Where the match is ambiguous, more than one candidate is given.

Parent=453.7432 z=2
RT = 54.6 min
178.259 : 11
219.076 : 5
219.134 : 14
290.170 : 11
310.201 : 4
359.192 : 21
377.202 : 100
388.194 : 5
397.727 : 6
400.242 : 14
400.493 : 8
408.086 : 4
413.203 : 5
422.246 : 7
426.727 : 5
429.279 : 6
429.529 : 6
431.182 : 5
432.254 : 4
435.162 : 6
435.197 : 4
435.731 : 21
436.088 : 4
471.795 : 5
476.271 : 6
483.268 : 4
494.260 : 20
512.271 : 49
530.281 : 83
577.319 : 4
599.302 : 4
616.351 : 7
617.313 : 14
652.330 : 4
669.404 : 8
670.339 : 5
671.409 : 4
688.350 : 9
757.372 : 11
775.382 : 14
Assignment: ETVTVSASL
Probability correct: 0.99
Other possibilities: none in contention
Formula: C38H67N9O16
Calculated monoisotopic mass: 905.4706 Da
Matched intensity: 67%
Bond coverage: 6 of 8
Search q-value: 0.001
Measured neutral mass: 905.472 Da
Labelled peaks:
377.202	y(4)
530.281	b(5)
512.271	b(5)-H2O
359.192	y(4)-H2O
219.134	y(2)
775.382	b(8)
617.313	b(6)
757.372	b(8)-H2O
290.170	y(3)
688.350	b(7)
476.271	y(5)
670.339	b(7)-H2O
413.203	b(4)-H2O
599.302	b(6)-H2O
577.319	y(6)

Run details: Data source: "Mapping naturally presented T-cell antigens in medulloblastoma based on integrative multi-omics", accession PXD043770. This one is from Homo sapiens. Sample conditions: material: brain tumor tissue; clinical group: medulloblastoma; extract: HLA class I immunoprecipitation (W6/32). The peptides were not produced by a protease digestion step. Acquisition details: instrument Orbitrap Fusion Lumos, fragmentation CID.